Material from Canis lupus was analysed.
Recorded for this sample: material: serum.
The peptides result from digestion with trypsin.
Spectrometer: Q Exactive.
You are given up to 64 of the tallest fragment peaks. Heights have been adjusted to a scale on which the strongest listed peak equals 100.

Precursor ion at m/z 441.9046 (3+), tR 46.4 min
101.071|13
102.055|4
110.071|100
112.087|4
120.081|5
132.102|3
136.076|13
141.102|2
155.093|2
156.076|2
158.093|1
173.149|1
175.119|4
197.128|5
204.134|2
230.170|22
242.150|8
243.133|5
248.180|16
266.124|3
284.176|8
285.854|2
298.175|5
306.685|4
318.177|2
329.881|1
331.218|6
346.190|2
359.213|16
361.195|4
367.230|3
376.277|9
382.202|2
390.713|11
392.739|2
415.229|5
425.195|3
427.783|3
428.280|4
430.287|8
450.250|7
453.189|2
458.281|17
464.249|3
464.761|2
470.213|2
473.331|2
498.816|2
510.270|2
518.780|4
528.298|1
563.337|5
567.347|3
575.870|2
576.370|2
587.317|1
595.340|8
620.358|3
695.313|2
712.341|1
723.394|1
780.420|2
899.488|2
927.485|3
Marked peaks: 132.102 is y1, 359.213 is b1, 458.281 is b2, 595.340 is b3, 298.175 is b3²⁺, 723.394 is b4, 780.420 is b5, 390.713 is b5²⁺, 927.485 is b6, 464.249 is b6²⁺, 242.150 is y2-H2O, 243.133 is y2-NH3, 712.341 is y6-NH3, 382.202 is b5-NH3²⁺, 331.218 is a1, 430.287 is a2, 567.347 is a3, 899.488 is a6, 266.124 is int. HQ, 470.213 is int. HQGF, 101.071 is imm. Q, 102.055 is imm. E, 110.071 is imm. H, 120.081 is imm. F, 230.170 is intact tag
Leading candidate: [+229.1629]-EVHQGFHQL, confident
Molecular formula: C57[13C]4H91N16[15N]O16
Share of listed intensity explained: 64%
Backbone bonds with an ion: 7 of 8
Observed mass: 1322.692 Da